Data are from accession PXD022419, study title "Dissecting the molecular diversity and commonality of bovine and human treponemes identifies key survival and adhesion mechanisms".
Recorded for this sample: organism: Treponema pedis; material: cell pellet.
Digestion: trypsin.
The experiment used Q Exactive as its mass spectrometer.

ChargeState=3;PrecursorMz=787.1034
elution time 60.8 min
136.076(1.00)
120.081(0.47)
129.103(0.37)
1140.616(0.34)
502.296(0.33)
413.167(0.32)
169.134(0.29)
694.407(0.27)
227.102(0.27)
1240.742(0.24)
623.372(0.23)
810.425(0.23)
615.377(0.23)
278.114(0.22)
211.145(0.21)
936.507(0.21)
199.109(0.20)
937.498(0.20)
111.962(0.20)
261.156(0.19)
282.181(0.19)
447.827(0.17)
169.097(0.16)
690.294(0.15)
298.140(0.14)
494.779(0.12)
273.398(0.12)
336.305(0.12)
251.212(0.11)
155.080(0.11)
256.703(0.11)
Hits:
1. APIIVEAANGPVSPEADIILQNK, 90%
Formula: C105H175N27O34; Calculated monoisotopic mass: 2358.2795 Da; Error: +3.8 ppm; Measured neutral mass: 2358.288 Da; Order not shown by the fragments: A1-P2, I4-E6, A8-G10, P11-S13, P14-I18, L20-Q21, N22-K23
Assignments: y(1)-H2O (129.103) | b(2) (169.097) | y(2) (261.156) | b(3) (282.181) | int PEA (298.140) | int PEAD (413.167) | y(4) (502.296) | y(5) (615.377) | b(6) (623.372) | b(7) (694.407) | b(10) (936.507) | y(10) (1140.616)